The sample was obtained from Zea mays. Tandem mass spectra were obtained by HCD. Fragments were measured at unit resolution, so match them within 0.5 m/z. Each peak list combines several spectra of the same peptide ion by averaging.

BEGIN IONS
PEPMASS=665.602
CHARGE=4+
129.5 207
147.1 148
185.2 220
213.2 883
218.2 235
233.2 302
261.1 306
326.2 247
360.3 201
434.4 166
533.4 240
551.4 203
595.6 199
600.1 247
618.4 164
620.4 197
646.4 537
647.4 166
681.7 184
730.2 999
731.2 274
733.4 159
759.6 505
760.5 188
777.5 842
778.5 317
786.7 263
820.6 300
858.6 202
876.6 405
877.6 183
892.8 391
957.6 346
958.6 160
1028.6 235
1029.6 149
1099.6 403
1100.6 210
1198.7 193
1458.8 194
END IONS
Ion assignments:
* 147.1 = y(1)
* 218.2 = y(2)
* 434.4 = y(4)
* 533.4 = b(6)-H2O
* 551.4 = b(6)
* 595.6 = y(16)+++
* 600.1 = y(11)++
* 620.4 = y(5)
* 646.4 = b(7)-H2O
* 647.4 = b(7)-H2O M+1
* 681.7 = y(12)++
* 730.2 = y(13)++
* 733.4 = y(6)
* 759.6 = b(8)-H2O
* 760.5 = b(8)-H2O M+1
* 777.5 = b(8)
* 778.5 = b(8) M+1
* 786.7 = y(14)++
* 820.6 = y(7)
* 858.6 = b(9)-H2O
* 876.6 = b(9)
* 877.6 = b(9) M+1
* 892.8 = y(16)++
* 957.6 = y(8)
* 958.6 = y(8) M+1
* 1028.6 = y(9)
* 1029.6 = y(9) M+1
* 1099.6 = y(10)
* 1100.6 = y(10) M+1
* 1198.7 = y(11)
* 1458.8 = y(13)
Assignment: EAGVHGLIVPDLPYVAAHSLWSEAK
Confidence: almost certain
Modifications: none; Calculated mass: 2658.3806 Da; Explained intensity: 77%; Bonds covered: 16 of 24; Residues the ladder does not order: E1-G6, P10-D11, S22-E23